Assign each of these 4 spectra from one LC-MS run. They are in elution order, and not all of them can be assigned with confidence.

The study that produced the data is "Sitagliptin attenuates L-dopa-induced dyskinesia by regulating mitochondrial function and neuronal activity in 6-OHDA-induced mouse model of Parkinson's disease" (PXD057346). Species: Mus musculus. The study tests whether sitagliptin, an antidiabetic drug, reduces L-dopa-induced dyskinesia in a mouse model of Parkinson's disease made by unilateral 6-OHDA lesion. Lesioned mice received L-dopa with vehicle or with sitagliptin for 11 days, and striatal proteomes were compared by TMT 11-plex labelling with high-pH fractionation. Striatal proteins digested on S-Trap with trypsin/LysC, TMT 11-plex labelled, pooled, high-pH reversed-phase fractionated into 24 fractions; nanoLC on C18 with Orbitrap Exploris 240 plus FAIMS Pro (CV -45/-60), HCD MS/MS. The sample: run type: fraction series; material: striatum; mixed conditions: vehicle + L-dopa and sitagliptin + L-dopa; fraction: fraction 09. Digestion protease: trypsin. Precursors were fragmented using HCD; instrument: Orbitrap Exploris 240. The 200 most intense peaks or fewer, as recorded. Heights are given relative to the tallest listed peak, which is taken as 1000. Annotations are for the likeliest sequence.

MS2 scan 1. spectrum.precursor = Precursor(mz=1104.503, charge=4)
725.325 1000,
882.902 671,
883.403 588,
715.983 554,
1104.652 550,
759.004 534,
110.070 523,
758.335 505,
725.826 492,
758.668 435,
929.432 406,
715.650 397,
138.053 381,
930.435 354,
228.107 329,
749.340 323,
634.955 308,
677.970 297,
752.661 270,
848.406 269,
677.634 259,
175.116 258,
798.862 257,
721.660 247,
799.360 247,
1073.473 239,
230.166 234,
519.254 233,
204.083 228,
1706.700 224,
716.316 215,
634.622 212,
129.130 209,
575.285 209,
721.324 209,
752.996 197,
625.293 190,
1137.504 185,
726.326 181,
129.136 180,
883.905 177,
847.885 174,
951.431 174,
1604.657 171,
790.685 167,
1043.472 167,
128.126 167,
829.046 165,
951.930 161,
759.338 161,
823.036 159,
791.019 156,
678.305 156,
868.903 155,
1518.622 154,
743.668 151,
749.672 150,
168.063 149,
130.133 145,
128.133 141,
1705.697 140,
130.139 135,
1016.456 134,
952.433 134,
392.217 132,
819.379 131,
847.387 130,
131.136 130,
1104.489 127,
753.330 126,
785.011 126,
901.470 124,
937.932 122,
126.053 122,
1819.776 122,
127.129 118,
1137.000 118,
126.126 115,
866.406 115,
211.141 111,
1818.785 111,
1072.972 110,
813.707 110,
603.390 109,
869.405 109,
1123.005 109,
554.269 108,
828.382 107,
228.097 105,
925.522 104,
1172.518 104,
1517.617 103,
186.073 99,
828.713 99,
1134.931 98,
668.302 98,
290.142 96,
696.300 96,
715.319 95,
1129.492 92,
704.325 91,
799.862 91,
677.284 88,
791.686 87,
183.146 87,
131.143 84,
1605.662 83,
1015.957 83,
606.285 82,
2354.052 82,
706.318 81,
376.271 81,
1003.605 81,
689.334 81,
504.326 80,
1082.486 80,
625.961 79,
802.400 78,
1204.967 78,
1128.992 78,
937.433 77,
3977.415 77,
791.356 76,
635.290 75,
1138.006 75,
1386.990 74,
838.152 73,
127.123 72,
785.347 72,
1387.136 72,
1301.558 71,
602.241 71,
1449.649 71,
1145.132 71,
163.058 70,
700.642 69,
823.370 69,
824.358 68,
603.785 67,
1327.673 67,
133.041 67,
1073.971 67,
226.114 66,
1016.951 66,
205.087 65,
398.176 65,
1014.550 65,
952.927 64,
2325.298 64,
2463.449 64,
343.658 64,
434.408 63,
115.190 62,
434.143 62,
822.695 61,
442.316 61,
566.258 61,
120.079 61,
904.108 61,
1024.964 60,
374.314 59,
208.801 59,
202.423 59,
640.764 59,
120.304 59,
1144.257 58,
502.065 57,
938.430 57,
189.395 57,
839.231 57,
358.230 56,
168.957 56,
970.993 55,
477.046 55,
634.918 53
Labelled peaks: 175.12 y1, 290.14 y2, 575.29 y4, 704.33 y5, 929.43 y7, 1043.47 y8, 1172.52 y9, 1517.62 y12, 1604.66 y13, 1705.70 y14, 1818.79 y15, 519.25 b3, 606.29 b4, 848.41 b6, 603.79 b9++, 1449.65 b11, 725.33 b11++, 798.86 b12++, 847.39 b13++, 882.90 b14++, 951.43 b15++, 634.62 b15+++, 1015.96 b16++, 677.63 b16+++, 1072.97 b17++, 715.65 b17+++, 1137.00 b18++, 758.34 b18+++, 790.69 b19+++, 828.38 b20+++, 343.66 y5-H2O++, 183.15 internal PL-CO, 211.14 internal PL, 226.11 internal QP, 110.07 Imm-H, 120.08 Imm-F, 133.04 Imm-C(cam), 230.17 intact tag, 126.13 reporter, 127.12 reporter, 127.13 reporter, 128.13 reporter, 128.13 reporter, 129.13 reporter, 129.14 reporter, 130.13 reporter, 130.14 reporter, 131.14 reporter, 131.14 reporter, 634.96 b15+++ isotope, 635.29 b15+++ 2nd isotope, 677.97 b16+++ isotope, 678.31 b16+++ 2nd isotope, 715.98 b17+++ isotope, 716.32 b17+++ 2nd isotope, 725.83 b11++ isotope, 726.33 b11++ 2nd isotope, 758.67 b18+++ isotope, 759.00 b18+++ 2nd isotope, 759.34 b18+++ 3rd isotope, 791.02 b19+++ isotope, 791.36 b19+++ 2nd isotope, 791.69 b19+++ 3rd isotope, 799.36 b12++ isotope, 799.86 b12++ 2nd isotope, 828.71 b20+++ isotope, 829.05 b20+++ 2nd isotope, 847.89 b13++ isotope, 883.40 b14++ isotope, 883.91 b14++ 2nd isotope, 930.44 y7 isotope, 951.93 b15++ isotope, 952.43 b15++ 2nd isotope, 952.93 b15++ 3rd isotope, 1016.46 b16++ isotope, 1016.95 b16++ 2nd isotope, 1073.47 b17++ isotope, 1073.97 b17++ 2nd isotope, 1137.50 b18++ isotope, 1138.01 b18++ 2nd isotope, 1518.62 y12 isotope, 1605.66 y13 isotope, 1706.70 y14 isotope, 1819.78 y15 isotope
Proposed peptides:
1) [TMT6plex]-SSDSLESRDQDFPAHENQPLLLTSGC[Carbamidomethyl]QENPQEWVDR picked at isotope +1 [85%]
Share of listed intensity explained: 63%

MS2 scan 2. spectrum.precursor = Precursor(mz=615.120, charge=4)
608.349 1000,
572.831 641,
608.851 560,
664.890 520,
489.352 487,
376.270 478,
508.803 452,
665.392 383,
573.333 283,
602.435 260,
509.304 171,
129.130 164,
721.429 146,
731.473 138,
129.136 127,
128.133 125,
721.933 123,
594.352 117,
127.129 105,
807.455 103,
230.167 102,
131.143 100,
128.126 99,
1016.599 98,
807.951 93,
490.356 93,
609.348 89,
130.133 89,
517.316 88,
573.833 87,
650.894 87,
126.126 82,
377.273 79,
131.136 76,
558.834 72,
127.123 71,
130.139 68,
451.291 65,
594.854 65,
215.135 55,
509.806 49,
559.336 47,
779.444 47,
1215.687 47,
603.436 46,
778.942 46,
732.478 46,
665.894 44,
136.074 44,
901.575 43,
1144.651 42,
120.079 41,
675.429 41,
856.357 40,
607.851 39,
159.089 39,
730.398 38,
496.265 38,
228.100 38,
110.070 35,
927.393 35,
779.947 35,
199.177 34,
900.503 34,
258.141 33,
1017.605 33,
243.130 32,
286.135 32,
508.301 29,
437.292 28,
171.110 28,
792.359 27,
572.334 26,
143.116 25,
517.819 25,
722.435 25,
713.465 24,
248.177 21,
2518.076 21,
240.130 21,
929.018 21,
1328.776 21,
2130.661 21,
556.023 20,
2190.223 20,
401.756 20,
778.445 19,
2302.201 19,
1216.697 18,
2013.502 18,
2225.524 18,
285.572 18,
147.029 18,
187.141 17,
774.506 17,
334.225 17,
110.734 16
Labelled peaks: 376.27 y1, 489.35 y2, 602.44 y3, 731.47 y4, 401.76 b3++, 901.58 b4, 451.29 b4++, 1016.60 b5, 508.80 b5++, 1144.65 b6, 572.83 b6++, 1215.69 b7, 608.35 b7++, 1328.78 b8, 664.89 b8++, 721.43 b9++, 778.94 b10++, 807.46 b11++, 713.47 y4-H2O, 774.51 a3, 143.12 internal GL-CO, 171.11 internal GL, 215.14 internal LE-CO, 243.13 internal LE, 286.14 internal LN[Deamidated]G, 230.17 intact tag, 126.13 reporter, 127.12 reporter, 127.13 reporter, 128.13 reporter, 128.13 reporter, 129.13 reporter, 129.14 reporter, 130.13 reporter, 130.14 reporter, 131.14 reporter, 131.14 reporter, 377.27 y1 isotope, 490.36 y2 isotope, 509.30 b5++ isotope, 509.81 b5++ 2nd isotope, 573.33 b6++ isotope, 573.83 b6++ 2nd isotope, 603.44 y3 isotope, 608.85 b7++ isotope, 609.35 b7++ 2nd isotope, 665.39 b8++ isotope, 665.89 b8++ 2nd isotope, 721.93 b9++ isotope, 722.44 b9++ 2nd isotope, 732.48 y4 isotope, 779.44 b10++ isotope, 779.95 b10++ 2nd isotope, 807.95 b11++ isotope, 1017.61 b5 isotope, 1216.70 b7 isotope
Proposed peptides:
1) [TMT6plex]-K[TMT6plex]QSVDQALLN[Deamidated]GLELLK[TMT6plex] [45%]
2) [TMT6plex]-K[TMT6plex]QSVDQALLNGLELLK[TMT6plex] picked at isotope +1 [45%]
A deamidated peptide is hard to tell from a heavier isotope of the unmodified one.
From protein: Dystonin (Dst, Q91ZU6) | Protein positions: 5486-5501

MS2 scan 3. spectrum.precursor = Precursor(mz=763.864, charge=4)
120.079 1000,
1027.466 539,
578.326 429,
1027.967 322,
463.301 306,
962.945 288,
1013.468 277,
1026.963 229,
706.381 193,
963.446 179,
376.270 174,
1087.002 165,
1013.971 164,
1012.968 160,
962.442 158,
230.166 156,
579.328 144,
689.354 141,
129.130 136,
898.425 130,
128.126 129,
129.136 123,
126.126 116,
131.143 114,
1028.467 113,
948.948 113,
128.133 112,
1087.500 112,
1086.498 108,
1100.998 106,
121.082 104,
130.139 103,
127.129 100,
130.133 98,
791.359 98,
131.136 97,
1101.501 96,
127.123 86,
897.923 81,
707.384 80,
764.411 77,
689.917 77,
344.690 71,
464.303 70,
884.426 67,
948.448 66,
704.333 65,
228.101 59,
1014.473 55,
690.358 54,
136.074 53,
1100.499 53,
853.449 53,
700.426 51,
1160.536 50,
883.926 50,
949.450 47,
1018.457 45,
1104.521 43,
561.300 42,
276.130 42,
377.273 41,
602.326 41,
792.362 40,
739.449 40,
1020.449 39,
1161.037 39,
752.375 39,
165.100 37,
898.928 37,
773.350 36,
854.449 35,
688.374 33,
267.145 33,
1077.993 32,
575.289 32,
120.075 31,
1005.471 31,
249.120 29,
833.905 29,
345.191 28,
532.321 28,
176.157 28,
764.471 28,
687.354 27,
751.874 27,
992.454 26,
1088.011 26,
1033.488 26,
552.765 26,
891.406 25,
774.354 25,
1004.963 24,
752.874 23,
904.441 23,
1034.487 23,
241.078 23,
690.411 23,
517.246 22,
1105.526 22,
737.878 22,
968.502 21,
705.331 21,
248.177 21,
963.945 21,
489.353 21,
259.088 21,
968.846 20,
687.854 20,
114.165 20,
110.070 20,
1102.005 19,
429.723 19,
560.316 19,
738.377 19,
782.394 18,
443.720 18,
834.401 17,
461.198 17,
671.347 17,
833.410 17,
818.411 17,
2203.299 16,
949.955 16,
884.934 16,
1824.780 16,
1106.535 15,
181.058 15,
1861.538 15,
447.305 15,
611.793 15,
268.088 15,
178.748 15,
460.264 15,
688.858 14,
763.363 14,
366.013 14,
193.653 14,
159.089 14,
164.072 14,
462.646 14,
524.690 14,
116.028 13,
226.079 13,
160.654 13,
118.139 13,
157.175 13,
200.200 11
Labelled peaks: 376.27 y1, 463.30 y2, 578.33 y3, 706.38 y4, 853.45 y5, 575.29 b4, 704.33 b5, 791.36 b6, 904.44 b7, 1033.49 b8, 1104.52 b9, 687.35 b11++, 751.87 b12++, 833.41 b13++, 897.92 b14++, 962.44 b15++, 1026.96 b16++, 1100.50 b17++, 560.32 y3-H2O, 561.30 y3-NH3, 688.37 y4-H2O, 689.35 y4-NH3, 344.69 y4-H2O++, 773.35 b6-H2O, 1018.46 b16-NH3++, 460.26 a3, 763.36 a6, 241.08 internal EE-H2O, 259.09 internal EE, 276.13 internal FQ, 120.08 Imm-F, 136.07 Imm-Y, 230.17 intact tag, 126.13 reporter, 127.12 reporter, 127.13 reporter, 128.13 reporter, 128.13 reporter, 129.13 reporter, 129.14 reporter, 130.13 reporter, 130.14 reporter, 131.14 reporter, 131.14 reporter, 121.08 Imm-F isotope, 345.19 y4-H2O++ isotope, 377.27 y1 isotope, 464.30 y2 isotope, 579.33 y3 isotope, 687.85 b11++ isotope, 690.36 y4-NH3 isotope, 705.33 b5 isotope, 707.38 y4 isotope, 752.38 b12++ isotope, 752.87 b12++ 2nd isotope, 774.35 b6-H2O isotope, 792.36 b6 isotope, 833.91 b13++ isotope, 834.40 b13++ 2nd isotope, 854.45 y5 isotope, 898.43 b14++ isotope, 898.93 b14++ 2nd isotope, 962.95 b15++ isotope, 963.45 b15++ 2nd isotope, 963.95 b15++ 3rd isotope, 1027.47 b16++ isotope, 1027.97 b16++ 2nd isotope, 1028.47 b16++ 3rd isotope, 1034.49 b8 isotope, 1101.00 b17++ isotope, 1101.50 b17++ 2nd isotope, 1102.01 b17++ 3rd isotope, 1105.53 b9 isotope, 1106.54 b9 2nd isotope
Proposed peptides:
1) [TMT6plex]-GNSSESIEAIREYEEEFFQN[Deamidated]SK[TMT6plex] [99%]
Share of listed intensity explained: 72% | From protein: Dynamin-like GTPase OPA1, mitochondrial (Opa1, P58281) | Protein positions: 506-527

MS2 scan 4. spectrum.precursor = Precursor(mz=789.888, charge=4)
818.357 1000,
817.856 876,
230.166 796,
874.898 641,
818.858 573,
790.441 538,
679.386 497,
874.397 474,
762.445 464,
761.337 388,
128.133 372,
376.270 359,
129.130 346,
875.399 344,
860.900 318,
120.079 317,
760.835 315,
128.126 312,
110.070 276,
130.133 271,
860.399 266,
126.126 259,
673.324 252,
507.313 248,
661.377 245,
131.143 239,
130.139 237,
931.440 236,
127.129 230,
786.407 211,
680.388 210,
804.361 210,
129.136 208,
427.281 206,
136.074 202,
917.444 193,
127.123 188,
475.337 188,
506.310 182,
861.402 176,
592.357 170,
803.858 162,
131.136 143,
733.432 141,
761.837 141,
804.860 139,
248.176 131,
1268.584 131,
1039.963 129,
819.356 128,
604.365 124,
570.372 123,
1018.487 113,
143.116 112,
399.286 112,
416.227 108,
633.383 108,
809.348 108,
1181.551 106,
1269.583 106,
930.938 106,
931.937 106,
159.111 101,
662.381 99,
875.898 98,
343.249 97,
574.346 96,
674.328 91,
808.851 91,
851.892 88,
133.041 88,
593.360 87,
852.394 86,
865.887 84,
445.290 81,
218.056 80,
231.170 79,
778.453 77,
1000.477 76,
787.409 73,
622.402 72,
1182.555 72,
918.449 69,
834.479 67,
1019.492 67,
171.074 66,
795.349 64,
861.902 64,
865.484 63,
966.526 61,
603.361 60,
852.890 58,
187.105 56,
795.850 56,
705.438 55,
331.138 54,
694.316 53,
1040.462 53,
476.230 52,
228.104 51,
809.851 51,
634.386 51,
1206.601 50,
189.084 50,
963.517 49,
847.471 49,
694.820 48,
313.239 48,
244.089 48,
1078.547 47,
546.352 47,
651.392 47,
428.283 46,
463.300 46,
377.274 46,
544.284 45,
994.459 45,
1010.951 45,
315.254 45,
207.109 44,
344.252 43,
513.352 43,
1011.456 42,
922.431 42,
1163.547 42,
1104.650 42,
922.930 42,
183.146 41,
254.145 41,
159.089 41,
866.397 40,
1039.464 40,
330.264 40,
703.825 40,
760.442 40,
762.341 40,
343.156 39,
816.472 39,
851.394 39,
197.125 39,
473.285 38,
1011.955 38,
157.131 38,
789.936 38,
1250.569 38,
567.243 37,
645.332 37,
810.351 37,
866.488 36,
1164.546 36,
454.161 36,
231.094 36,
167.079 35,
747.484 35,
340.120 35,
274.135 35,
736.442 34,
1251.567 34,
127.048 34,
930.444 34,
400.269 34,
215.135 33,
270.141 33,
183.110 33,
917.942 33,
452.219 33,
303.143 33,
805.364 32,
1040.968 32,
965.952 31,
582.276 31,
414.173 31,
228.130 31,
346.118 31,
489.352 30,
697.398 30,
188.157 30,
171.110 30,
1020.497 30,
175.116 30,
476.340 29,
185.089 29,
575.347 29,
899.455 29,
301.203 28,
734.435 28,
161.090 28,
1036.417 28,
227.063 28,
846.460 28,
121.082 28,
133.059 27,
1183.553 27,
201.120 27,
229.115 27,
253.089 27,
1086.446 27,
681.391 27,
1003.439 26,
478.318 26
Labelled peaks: 376.27 y1, 445.29 y2, 592.36 y3, 679.39 y4, 778.45 y5, 865.48 y6, 966.53 y7, 301.20 b1, 416.23 b2, 544.28 b3, 673.32 b4, 786.41 b5, 917.44 b6, 1018.49 b7, 1181.55 b8, 1268.58 b9, 760.84 b11++, 817.86 b12++, 874.40 b13++, 930.94 b14++, 1010.95 b15++, 1039.46 b16++, 427.28 y2-H2O, 574.35 y3-H2O, 661.38 y4-H2O, 760.44 y5-H2O, 847.47 y6-H2O, 1000.48 b7-H2O, 1163.55 b8-H2O, 1250.57 b9-H2O, 694.32 b10-H2O++, 808.85 b12-H2O++, 809.35 b12-NH3++, 865.89 b13-NH3++, 922.43 b14-NH3++, 645.33 a4, 143.12 internal GI-CO, 159.11 internal SV-CO, 161.09 internal TS-CO, 171.07 internal TS-H2O, 171.11 internal GI, 187.11 internal SV, 189.08 internal TS, 197.13 internal IT-H2O, 215.14 internal IT, 218.06 internal C[Carbamidomethyl]G, 228.13 internal NI, 244.09 internal DQ, 253.09 internal HD, 274.14 internal SVS, 331.14 internal IC[Carbamidomethyl]G, 340.12 internal SHD, 343.16 internal DNI, 454.16 internal SHDN, 110.07 Imm-H, 120.08 Imm-F, 133.04 Imm-C(cam), 136.07 Imm-Y, 230.17 intact tag, 126.13 reporter, 127.12 reporter, 127.13 reporter, 128.13 reporter, 128.13 reporter, 129.13 reporter, 129.14 reporter, 130.13 reporter, 130.14 reporter, 131.14 reporter, 131.14 reporter, 121.08 Imm-F isotope, 231.17 intact tag isotope, 377.27 y1 isotope, 428.28 y2-H2O isotope, 575.35 y3-H2O isotope, 593.36 y3 isotope, 662.38 y4-H2O isotope, 674.33 b4 isotope, 680.39 y4 isotope, 681.39 y4 2nd isotope, 694.82 b10-H2O++ isotope, 761.34 b11++ isotope, 761.84 b11++ 2nd isotope, 762.34 b11++ 3rd isotope, 787.41 b5 isotope, 809.85 b12-NH3++ isotope, 810.35 b12-NH3++ 2nd isotope, 818.36 b12++ isotope, 818.86 b12++ 2nd isotope, 819.36 b12++ 3rd isotope, 866.49 y6 isotope, 874.90 b13++ isotope, 875.40 b13++ 2nd isotope, 875.90 b13++ 3rd isotope, 918.45 b6 isotope, 922.93 b14-NH3++ isotope, 1011.46 b15++ isotope, 1011.96 b15++ 2nd isotope, 1019.49 b7 isotope, 1020.50 b7 2nd isotope, 1164.55 b8-H2O isotope, 1182.56 b8 isotope, 1183.55 b8 2nd isotope, 1251.57 b9-H2O isotope, 1269.58 b9 isotope
Proposed peptides:
1) [TMT6plex]-ADQELMTYSHDNIIC[Carbamidomethyl]GITSVSFS[Dehydrated]K[TMT6plex] [85%]
Share of listed intensity explained: 69% | From protein: Guanine nucleotide-binding protein G(I)/G(S)/G(T) subunit beta-1 (Gnb1, P62874) | Protein positions: 257-280